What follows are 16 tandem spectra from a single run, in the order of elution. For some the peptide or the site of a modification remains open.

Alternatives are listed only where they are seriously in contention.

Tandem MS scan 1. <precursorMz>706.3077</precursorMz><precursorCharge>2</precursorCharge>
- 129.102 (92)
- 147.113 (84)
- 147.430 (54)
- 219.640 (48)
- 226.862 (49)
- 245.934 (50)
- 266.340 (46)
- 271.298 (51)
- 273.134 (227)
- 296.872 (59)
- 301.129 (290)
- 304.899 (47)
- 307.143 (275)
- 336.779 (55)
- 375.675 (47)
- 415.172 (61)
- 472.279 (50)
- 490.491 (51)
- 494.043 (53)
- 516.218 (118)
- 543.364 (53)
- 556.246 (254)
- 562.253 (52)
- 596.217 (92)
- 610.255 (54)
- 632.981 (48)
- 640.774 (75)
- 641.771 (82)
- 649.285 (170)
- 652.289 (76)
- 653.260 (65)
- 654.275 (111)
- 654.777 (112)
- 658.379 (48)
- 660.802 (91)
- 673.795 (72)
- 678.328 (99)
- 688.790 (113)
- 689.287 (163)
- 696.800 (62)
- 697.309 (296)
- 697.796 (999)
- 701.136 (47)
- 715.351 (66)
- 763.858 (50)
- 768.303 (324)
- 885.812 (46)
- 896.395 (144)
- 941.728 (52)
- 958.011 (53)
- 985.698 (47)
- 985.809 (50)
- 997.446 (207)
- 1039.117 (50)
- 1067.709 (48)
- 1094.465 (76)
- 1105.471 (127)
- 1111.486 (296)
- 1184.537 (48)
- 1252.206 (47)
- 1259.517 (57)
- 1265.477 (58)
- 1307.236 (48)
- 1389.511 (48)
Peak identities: 147.113: y1, 307.143: y2, 596.217: y4, 768.303: y6, 896.395: y7, 997.446: y8, 1111.486: y9, 556.246: y9++, 649.285: y10++, 301.129: b2, 415.172: b3, 516.218: b4, 715.351: b6, 1105.471: b9, 129.102: y1-H2O, 1094.465: y9-NH3, 640.774: y10-NH3++, 273.134: a2, 697.309: precursor-H2O++, 697.796: precursor-NH3++
Interpretation: NWNTKATC(+57.02)EC(+57.02)K
Match confidence: 0.99
Molecular formula: C57H90N18O20S2
Precursor mass error: -0.8 ppm
Bond coverage: 9 of 10

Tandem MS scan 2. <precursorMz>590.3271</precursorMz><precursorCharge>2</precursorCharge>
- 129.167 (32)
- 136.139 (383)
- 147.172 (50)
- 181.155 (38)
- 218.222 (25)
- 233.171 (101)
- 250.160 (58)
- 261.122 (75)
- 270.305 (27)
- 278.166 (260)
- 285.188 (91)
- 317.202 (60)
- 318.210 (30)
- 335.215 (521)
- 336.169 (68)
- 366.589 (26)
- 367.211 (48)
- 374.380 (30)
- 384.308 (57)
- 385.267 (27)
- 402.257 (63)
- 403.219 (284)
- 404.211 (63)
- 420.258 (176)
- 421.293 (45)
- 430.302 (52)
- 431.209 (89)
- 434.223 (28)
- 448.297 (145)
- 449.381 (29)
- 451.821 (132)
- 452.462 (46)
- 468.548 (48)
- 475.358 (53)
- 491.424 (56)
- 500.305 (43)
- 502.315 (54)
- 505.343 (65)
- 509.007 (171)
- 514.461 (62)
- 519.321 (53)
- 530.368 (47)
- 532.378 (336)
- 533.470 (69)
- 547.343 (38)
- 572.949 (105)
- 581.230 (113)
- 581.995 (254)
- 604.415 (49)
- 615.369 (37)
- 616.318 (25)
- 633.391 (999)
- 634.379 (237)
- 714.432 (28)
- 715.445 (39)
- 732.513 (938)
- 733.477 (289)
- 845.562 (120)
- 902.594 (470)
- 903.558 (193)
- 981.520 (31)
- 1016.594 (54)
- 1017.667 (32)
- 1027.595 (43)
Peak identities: 1016.594: y10, 615.369: y6-H2O, 714.432: y7-H2O
Interpretation: YNGLVTGTRAK
Match confidence: 0.60

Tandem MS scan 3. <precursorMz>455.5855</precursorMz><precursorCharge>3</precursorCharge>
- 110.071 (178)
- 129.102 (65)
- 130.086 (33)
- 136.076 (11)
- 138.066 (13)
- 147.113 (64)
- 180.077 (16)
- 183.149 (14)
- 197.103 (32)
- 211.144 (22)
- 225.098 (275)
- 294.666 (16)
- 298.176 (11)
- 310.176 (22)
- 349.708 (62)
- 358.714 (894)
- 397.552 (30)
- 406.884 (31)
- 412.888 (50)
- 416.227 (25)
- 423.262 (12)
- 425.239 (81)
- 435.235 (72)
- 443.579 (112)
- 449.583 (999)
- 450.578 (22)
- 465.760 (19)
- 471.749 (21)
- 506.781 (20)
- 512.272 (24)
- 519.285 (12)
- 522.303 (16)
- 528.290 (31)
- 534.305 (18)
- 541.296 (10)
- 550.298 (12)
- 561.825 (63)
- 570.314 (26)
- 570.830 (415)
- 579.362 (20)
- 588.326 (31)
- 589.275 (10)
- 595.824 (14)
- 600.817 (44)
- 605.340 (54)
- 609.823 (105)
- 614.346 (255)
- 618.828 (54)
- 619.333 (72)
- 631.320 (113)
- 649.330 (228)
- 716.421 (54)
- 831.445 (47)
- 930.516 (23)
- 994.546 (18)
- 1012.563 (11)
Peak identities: 147.113: y1, 310.176: y2, 423.262: y3, 579.362: y4, 716.421: y5, 358.714: y5++, 831.445: y6, 416.227: y6++, 930.516: y7, 465.760: y7++, 522.303: y8++, 570.830: y9++, 614.346: y10++, 225.098: b2, 435.235: b4, 534.305: b5, 649.330: b6, 471.749: b8++, 528.290: b9++, 609.823: b10++, 129.102: y1-H2O, 130.086: y1-NH3, 561.825: y9-H2O++, 605.340: y10-H2O++, 631.320: b6-H2O, 519.285: b9-H2O++, 600.817: b10-H2O++, 197.103: a2, 449.583: precursor-H2O+++, 183.149: internal PL-CO, 211.144: internal PL, 298.176: internal SPL, 425.239: internal PLVD, 570.314: internal HRLY, 110.071: H immonium, 136.076: Y immonium
Interpretation: HSPLVDHRLYK
Match confidence: 0.99
Molecular formula: C62H97N19O16
Precursor mass error: -1.0 ppm
Bond coverage: 10 of 10

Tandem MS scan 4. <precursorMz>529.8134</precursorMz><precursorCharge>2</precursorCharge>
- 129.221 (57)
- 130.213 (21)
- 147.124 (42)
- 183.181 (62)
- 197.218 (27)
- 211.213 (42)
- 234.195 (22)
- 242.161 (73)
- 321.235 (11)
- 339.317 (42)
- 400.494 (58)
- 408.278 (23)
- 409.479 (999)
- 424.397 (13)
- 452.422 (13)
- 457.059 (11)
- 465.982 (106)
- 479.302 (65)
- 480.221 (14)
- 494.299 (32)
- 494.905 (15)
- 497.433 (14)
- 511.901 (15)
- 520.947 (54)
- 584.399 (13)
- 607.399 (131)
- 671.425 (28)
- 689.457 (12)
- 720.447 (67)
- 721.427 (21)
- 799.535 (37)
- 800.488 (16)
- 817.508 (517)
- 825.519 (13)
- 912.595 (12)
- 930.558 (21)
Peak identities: 930.558: y9, 494.299: y10++, 720.447: b8-H2O, 721.427: b8-NH3
Interpretation: AGLPIKASSSK
Match confidence: 0.60

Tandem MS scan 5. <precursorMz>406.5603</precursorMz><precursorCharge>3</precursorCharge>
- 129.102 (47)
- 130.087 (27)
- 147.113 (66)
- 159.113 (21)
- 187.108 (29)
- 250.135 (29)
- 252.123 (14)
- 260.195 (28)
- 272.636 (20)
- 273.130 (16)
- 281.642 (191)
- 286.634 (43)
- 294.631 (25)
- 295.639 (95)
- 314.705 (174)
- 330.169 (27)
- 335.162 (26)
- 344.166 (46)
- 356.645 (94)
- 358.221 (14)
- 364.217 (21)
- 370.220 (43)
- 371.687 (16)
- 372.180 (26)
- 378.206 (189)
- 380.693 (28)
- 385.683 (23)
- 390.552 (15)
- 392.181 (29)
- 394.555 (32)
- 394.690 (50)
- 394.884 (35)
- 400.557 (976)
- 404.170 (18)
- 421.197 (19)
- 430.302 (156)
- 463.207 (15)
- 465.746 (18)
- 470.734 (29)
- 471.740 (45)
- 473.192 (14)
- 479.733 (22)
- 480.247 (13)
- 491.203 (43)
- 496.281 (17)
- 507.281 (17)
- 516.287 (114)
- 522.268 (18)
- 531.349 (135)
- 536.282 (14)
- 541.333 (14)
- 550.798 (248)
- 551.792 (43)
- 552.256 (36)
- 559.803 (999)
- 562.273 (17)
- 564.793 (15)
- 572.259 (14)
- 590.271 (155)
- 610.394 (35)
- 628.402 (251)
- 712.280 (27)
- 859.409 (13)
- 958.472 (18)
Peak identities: 147.113: y1, 260.195: y2, 430.302: y4, 531.349: y5, 628.402: y6, 314.705: y6++, 358.221: y7++, 516.287: y9++, 559.803: y10++, 187.108: b2, 252.123: b4++, 590.271: b5, 295.639: b5++, 344.166: b6++, 394.690: b7++, 958.472: b9, 536.282: b10++, 129.102: y1-H2O, 130.087: y1-NH3, 610.394: y6-H2O, 507.281: y9-H2O++, 550.798: y10-H2O++, 572.259: b5-H2O, 286.634: b5-H2O++, 335.162: b6-H2O++, 385.683: b7-H2O++, 470.734: b9-H2O++, 159.113: a2, 562.273: a5, 400.557: precursor-H2O+++, 404.170: internal SRC(+57.02), 491.203: internal SRC(+57.02)S
Interpretation: VSRC(+57.02)SPTGLIK
Match confidence: 0.99
Molecular formula: C51H92N16O16S
Precursor mass error: -0.6 ppm
Bond coverage: 8 of 10

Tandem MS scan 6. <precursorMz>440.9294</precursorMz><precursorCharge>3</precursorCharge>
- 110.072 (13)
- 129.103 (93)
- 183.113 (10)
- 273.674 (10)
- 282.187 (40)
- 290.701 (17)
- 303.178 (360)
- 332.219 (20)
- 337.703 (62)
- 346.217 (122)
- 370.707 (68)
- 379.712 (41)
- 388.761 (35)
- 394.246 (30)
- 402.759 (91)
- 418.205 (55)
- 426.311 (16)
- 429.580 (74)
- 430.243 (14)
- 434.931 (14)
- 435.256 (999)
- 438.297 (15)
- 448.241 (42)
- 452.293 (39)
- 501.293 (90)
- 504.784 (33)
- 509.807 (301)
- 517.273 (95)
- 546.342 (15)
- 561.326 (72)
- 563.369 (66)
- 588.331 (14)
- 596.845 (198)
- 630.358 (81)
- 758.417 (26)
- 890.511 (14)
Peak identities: 303.178: y2, 418.205: y3, 517.273: y4, 630.358: y5, 758.417: y6, 379.712: y6++, 448.241: y7++, 504.784: y8++, 561.326: y9++, 596.845: y10++, 426.311: b4, 563.369: b5, 282.187: b5++, 346.217: b6++, 402.759: b7++, 452.293: b8++, 509.807: b9++, 370.707: y6-H2O++, 588.331: y10-NH3++, 183.113: b2-NH3, 546.342: b5-NH3, 273.674: b5-NH3++, 337.703: b6-NH3++, 394.246: b7-NH3++, 501.293: b9-NH3++, 434.931: precursor-H2O+++, 435.256: precursor-NH3+++, 110.072: H immonium
Interpretation: KAILHQLVDQR
Match confidence: 0.99
Molecular formula: C58H101N19O16
Precursor mass error: -0.8 ppm
Bond coverage: 9 of 10

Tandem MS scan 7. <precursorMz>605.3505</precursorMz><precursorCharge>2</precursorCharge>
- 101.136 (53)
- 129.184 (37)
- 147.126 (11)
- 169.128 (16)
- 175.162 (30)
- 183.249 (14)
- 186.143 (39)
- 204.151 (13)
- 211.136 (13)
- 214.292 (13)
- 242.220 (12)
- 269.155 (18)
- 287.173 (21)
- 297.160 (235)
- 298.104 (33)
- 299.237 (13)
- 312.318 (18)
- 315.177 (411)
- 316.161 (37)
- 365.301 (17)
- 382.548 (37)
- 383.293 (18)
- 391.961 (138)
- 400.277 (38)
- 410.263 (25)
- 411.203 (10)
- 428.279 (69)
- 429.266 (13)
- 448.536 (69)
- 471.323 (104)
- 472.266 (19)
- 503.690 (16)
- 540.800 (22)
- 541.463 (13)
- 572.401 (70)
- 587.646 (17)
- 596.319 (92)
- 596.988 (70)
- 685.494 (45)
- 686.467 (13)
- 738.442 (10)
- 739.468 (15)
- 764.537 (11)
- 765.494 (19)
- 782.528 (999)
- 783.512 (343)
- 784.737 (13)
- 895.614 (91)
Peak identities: 298.104: b3-NH3
Interpretation: EGQLPLTPAKR
Match confidence: 0.60

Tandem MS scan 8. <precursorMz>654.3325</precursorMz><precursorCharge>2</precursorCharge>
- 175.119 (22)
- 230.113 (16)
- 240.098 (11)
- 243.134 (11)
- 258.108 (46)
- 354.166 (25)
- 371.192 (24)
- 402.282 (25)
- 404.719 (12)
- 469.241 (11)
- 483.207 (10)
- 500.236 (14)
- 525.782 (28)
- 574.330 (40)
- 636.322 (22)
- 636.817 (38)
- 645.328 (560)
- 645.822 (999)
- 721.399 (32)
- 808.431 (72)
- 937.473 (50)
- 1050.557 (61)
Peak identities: 175.119: y1, 402.282: y3, 574.330: y5, 721.399: y6, 808.431: y7, 404.719: y7++, 937.473: y8, 469.241: y8++, 1050.557: y9, 525.782: y9++, 258.108: b2, 371.192: b3, 500.236: b4, 240.098: b2-H2O, 354.166: b3-NH3, 483.207: b4-NH3, 230.113: a2, 645.328: precursor-H2O++, 645.822: precursor-NH3++, 243.134: internal EL
Interpretation: QELESFGDVKR
Match confidence: 0.99
Molecular formula: C56H90N16O20
Precursor mass error: -1.0 ppm
Bond coverage: 7 of 10

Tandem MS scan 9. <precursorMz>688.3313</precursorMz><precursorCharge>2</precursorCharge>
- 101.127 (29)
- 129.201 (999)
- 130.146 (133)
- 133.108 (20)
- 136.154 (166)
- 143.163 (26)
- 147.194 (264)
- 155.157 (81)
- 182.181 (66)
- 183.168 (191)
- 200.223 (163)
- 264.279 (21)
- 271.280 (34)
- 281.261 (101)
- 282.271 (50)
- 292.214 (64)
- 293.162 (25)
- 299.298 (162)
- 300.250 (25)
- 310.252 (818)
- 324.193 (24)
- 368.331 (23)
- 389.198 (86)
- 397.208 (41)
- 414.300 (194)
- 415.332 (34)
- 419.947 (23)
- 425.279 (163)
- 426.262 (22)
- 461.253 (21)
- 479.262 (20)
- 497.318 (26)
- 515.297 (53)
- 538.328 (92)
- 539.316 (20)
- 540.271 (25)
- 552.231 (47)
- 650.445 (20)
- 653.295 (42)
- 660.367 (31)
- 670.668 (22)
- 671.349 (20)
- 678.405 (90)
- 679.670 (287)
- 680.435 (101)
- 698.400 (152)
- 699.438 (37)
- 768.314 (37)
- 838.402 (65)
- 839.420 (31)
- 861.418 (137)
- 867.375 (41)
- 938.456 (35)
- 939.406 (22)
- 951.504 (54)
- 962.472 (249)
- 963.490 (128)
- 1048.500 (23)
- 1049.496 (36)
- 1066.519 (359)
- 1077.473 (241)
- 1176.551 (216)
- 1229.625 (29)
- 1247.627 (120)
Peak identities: 1077.473: y8, 397.208: b4-NH3
Interpretation: KAVDTYC(+57.02)LDYK
Match confidence: 0.60

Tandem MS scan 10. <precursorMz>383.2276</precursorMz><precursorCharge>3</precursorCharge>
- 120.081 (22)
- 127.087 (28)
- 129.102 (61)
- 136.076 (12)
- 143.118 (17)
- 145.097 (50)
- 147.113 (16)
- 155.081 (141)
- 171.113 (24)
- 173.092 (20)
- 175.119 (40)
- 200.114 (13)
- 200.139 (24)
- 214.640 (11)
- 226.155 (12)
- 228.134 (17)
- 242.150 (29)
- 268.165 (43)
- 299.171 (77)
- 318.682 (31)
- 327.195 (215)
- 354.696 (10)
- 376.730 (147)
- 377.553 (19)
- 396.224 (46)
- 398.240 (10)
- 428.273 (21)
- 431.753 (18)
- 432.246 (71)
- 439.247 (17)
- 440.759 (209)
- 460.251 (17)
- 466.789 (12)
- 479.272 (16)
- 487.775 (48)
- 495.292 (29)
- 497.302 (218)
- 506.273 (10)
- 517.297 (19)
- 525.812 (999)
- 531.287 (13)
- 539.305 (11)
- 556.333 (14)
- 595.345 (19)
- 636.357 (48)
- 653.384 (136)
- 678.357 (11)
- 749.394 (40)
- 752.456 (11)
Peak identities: 175.119: y1, 428.273: y3, 214.640: y3++, 556.333: y5, 653.384: y6, 327.195: y6++, 752.456: y7, 376.730: y7++, 440.759: y8++, 497.302: y9++, 525.812: y10++, 155.081: b2, 268.165: b3, 396.224: b4, 495.292: b5, 539.305: y5-NH3, 636.357: y6-NH3, 318.682: y6-NH3++, 432.246: y8-NH3++, 517.297: y10-NH3++, 127.087: a2, 377.553: precursor-NH3+++, 143.118: internal GL-CO, 171.113: internal GL, 200.139: internal QV-CO, 228.134: internal QV, 242.150: internal LQ, 299.171: internal GLQ, 398.240: internal GLQV, 479.272: internal PGAPR
Interpretation: PGLQVPGAPRR
Match confidence: 0.99
Molecular formula: C50H86N18O13
Precursor mass error: -1.0 ppm
Bond coverage: 8 of 10

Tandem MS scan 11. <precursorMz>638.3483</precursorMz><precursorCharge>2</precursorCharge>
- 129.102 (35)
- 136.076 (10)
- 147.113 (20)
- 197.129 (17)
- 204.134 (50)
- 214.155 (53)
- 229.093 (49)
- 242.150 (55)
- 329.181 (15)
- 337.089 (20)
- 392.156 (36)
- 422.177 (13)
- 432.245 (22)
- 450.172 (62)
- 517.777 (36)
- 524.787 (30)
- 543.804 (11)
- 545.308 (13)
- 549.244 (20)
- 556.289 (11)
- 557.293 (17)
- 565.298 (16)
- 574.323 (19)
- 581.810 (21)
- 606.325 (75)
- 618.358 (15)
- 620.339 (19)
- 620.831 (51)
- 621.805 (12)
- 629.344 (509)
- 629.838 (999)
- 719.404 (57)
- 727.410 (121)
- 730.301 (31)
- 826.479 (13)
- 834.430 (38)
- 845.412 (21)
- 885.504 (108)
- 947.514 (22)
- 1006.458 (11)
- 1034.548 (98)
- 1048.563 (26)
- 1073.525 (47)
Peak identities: 147.113: y1, 618.358: y5, 719.404: y6, 834.430: y7, 947.514: y8, 1034.548: y9, 517.777: y9++, 574.323: y10++, 242.150: b2, 329.181: b3, 557.293: b5, 565.298: b10++, 129.102: y1-H2O, 556.289: b10-H2O++, 214.155: a2, 629.344: precursor-H2O++, 629.838: precursor-NH3++
Interpretation: QLSLDTSIRDK
Match confidence: 0.99
Molecular formula: C53H94N16O20
Precursor mass error: -0.8 ppm
Bond coverage: 7 of 10

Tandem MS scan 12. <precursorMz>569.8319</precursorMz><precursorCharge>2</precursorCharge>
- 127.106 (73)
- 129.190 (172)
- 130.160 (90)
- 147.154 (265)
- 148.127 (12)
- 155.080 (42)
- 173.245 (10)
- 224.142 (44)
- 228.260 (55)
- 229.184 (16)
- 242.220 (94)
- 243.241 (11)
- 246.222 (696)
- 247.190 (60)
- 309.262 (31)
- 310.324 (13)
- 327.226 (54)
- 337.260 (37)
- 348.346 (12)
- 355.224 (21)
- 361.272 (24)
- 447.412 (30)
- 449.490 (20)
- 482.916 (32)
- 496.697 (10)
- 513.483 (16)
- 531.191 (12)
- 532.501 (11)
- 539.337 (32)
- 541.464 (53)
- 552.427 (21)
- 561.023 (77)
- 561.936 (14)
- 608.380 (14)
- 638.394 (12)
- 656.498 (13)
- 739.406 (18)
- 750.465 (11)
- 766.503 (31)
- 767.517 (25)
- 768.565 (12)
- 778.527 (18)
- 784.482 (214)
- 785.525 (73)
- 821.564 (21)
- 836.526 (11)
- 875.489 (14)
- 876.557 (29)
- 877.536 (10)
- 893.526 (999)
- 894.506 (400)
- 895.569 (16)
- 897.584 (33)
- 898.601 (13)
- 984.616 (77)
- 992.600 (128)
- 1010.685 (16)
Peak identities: 784.482: y7, 155.080: b2, 875.489: b9-H2O
Interpretation: GPSLPRGLDVK
Match confidence: 0.60

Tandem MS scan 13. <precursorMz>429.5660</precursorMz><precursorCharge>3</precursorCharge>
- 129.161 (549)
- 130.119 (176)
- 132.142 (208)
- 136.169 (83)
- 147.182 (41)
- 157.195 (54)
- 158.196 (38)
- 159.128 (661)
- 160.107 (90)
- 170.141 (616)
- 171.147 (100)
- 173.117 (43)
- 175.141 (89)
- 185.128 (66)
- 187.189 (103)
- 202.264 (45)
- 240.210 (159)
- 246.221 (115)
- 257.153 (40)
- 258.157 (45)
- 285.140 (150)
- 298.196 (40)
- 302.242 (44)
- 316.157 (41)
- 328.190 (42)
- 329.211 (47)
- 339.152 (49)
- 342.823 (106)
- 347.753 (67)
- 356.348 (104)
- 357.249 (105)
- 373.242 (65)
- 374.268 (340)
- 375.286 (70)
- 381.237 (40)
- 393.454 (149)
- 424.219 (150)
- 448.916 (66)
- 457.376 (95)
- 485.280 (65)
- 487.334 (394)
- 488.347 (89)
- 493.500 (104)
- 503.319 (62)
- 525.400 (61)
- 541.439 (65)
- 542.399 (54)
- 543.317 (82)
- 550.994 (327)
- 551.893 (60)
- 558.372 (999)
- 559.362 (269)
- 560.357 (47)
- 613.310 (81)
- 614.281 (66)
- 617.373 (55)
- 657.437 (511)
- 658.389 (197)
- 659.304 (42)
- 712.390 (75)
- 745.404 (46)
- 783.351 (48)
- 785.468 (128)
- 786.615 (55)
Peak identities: 329.211: y6++
Interpretation: WDAEKVALQAR
Match confidence: 0.60

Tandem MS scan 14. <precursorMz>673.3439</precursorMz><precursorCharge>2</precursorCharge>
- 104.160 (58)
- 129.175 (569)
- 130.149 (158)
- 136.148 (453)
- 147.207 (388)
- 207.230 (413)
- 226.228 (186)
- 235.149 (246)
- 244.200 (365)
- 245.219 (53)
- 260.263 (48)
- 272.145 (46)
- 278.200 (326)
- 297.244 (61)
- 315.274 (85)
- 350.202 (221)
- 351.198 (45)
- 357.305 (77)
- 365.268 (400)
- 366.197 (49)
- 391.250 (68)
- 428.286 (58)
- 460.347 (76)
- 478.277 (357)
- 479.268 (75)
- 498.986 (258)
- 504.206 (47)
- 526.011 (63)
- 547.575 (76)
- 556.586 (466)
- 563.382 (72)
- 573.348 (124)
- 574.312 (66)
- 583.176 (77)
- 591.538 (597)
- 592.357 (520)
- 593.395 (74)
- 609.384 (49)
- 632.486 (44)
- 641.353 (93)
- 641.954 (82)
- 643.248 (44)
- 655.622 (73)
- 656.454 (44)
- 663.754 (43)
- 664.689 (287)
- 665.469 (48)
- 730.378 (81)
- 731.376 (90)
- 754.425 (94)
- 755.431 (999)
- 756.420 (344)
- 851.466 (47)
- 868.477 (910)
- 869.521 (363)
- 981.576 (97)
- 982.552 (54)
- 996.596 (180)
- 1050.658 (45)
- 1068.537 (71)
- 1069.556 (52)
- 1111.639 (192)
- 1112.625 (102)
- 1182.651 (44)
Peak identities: 478.277: y4, 868.477: y7, 1068.537: b9, 574.312: y5-H2O
Interpretation: YADKIYNISMK
Match confidence: 0.90
Molecular formula: C61H96N14O18S
Precursor mass error: -1.1 ppm
Bond coverage: 3 of 10

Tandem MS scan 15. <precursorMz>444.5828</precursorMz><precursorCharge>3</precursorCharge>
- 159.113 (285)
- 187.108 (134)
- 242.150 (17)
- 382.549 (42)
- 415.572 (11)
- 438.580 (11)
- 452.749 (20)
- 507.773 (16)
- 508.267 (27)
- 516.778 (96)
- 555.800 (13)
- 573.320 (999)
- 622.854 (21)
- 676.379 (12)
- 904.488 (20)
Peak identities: 676.379: y5, 904.488: y7, 452.749: y7++, 516.778: y8++, 573.320: y9++, 382.549: y9+++, 622.854: y10++, 415.572: y10+++, 187.108: b2, 507.773: y8-H2O++, 508.267: y8-NH3++, 159.113: a2, 438.580: precursor-H2O+++, 242.150: internal LQ
Interpretation: SVLQEVLERMK
Match confidence: 0.99
Molecular formula: C57H102N16O18S
Precursor mass error: -1.0 ppm
Bond coverage: 5 of 10

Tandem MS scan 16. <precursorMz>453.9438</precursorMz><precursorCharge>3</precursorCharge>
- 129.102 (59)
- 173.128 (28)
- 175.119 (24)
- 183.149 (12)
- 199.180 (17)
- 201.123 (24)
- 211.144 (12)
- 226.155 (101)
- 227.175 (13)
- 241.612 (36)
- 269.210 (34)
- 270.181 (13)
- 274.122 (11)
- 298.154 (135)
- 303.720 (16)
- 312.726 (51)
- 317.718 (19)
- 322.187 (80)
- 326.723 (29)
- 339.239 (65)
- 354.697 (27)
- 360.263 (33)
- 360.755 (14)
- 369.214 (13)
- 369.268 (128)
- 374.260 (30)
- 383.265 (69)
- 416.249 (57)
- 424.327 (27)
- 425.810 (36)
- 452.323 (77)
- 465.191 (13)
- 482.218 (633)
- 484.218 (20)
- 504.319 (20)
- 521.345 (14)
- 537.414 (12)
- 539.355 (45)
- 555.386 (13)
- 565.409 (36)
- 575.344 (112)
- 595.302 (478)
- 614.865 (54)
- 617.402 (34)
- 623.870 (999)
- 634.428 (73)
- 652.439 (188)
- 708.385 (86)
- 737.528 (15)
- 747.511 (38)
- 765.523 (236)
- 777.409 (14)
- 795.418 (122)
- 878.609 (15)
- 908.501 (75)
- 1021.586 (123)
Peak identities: 175.119: y1, 322.187: y2, 482.218: y3, 241.612: y3++, 595.302: y4, 298.154: y4++, 708.385: y5, 354.697: y5++, 795.418: y6, 908.501: y7, 1021.586: y8, 575.344: y9++, 623.870: y10++, 416.249: y10+++, 211.144: b2, 339.239: b3, 452.323: b4, 565.409: b5, 652.439: b6, 326.723: b6++, 765.523: b7, 383.265: b7++, 878.609: b8, 465.191: y3-NH3, 777.409: y6-H2O, 614.865: y10-H2O++, 634.428: b6-H2O, 317.718: b6-H2O++, 747.511: b7-H2O, 374.260: b7-H2O++, 183.149: a2, 424.327: a4, 537.414: a5, 737.528: a7, 173.128: internal LS-CO, 199.180: internal LL-CO, 201.123: internal LS, 226.155: internal PK, 227.175: internal LL, 274.122: internal LC(+57.02), 539.355: internal PKLLS
Interpretation: IPKLLSLLC(+57.02)FR
Match confidence: 0.99
Molecular formula: C64H110N16O14S
Precursor mass error: -0.9 ppm
Bond coverage: 10 of 10

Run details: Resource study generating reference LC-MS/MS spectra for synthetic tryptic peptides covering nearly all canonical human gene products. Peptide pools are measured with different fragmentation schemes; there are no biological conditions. The fragmentation method was HCD. These are synthetic peptides, not a digest.